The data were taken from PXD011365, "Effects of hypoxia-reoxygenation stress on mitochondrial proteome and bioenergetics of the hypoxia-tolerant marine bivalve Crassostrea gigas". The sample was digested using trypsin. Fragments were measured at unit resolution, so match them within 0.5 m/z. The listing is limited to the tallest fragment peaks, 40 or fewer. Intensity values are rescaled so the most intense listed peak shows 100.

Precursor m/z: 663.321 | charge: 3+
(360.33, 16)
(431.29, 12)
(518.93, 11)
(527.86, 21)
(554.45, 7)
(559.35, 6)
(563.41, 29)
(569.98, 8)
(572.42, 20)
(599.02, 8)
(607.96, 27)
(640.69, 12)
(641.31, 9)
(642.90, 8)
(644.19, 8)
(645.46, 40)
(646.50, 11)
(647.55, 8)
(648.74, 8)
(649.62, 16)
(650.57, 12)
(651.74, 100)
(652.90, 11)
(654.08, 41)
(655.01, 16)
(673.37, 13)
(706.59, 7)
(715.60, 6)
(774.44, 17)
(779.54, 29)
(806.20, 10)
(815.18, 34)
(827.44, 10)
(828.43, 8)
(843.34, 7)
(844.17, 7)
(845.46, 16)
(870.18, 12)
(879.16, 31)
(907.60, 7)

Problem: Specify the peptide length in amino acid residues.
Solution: Number of residues: 20.

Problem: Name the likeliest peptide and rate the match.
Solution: {"RNEAPSQSTTAATNQAGAGR": 0.99}

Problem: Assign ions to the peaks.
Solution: b16 2+ (815.18), b18 2+ (879.16), b11-H2O 2+ (563.41), b15 2+ (779.54), b12 2+ (607.96), b10-H2O 2+ (527.86), b11 2+ (572.42), y8 (774.44), y4 (360.33), y9 (845.46), y7 (673.37), y5 (431.29), b18-H2O 2+ (870.18), y9-H2O (827.44), b12-H2O 2+ (599.02), b17 2+ (843.34), b14-H2O 2+ (706.59), b14 2+ (715.60), y6 (559.35)

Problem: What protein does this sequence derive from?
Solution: Nicotinamide riboside kinase 1 (CGI_10020847, K1QMW5), residues 713 to 732.

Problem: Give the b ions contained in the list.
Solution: b11, b12, b14, b15, b16, b17 and b18.

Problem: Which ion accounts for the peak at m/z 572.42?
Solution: mz=572.42; ion=b11 2+; description=the first 11 residues (RNEAPSQSTTA), charge 2+